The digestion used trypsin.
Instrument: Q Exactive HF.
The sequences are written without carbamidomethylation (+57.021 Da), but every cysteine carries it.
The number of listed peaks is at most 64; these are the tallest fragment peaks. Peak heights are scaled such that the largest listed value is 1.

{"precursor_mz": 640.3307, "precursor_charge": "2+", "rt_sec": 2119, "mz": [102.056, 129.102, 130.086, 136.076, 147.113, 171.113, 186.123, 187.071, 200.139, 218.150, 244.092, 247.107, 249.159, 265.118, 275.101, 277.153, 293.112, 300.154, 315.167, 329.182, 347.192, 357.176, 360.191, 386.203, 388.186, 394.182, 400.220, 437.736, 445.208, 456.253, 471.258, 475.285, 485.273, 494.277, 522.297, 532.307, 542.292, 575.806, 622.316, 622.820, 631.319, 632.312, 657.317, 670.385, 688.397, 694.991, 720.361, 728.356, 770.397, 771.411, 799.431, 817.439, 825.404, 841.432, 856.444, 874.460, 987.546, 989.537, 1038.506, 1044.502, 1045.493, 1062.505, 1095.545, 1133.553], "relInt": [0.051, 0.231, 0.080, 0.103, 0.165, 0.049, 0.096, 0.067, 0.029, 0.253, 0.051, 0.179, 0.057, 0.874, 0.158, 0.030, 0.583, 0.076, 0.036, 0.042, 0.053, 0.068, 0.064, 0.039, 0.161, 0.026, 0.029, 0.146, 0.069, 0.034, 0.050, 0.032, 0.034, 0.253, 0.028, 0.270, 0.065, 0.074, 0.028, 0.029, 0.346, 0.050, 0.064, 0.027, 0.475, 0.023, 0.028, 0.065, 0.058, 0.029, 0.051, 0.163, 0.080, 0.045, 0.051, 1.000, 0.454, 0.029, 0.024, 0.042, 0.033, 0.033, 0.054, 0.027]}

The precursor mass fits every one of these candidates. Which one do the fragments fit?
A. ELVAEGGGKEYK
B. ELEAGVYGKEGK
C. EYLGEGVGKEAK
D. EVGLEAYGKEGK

C: EYLGEGVGKEAK. Matches among the b and y ions: 5 for A, 3 for B, 15 for C and 3 for D.

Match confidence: almost certain, 99%
Fragment matches: 102.06 = a1, 129.10 = y1-18, 130.09 = y1-17, 136.08 = immonium Y, 147.11 = y1, 171.11 = int. LG, 186.12 = int. GK, 187.07 = int. GE, 200.14 = y2-18, 218.15 = y2, 244.09 = int. GEG, 249.16 = int. YL-28, 265.12 = a2, 275.10 = b2-18, 277.15 = int. YL, 293.11 = b2, 300.15 = int. LGE, 315.17 = int. GKE, 329.18 = y3-18, 347.19 = y3, 357.18 = int. LGEG, 386.20 = int. GKEA, 388.19 = b3-18, 400.22 = y8-18^2+, 437.74 = y9^2+, 445.21 = b4-18, 475.29 = y4, 485.27 = y10-18^2+, 494.28 = y10^2+, 532.31 = y5, 575.81 = y11^2+, 631.32 = parent-18^2+, 670.39 = y7-18, 688.40 = y7, 799.43 = y8-18, 817.44 = y8, 856.44 = y9-18, 874.46 = y9, 987.55 = y10, 1044.50 = b10-18, 1045.49 = b10-17, 1062.51 = b10, 1133.55 = b11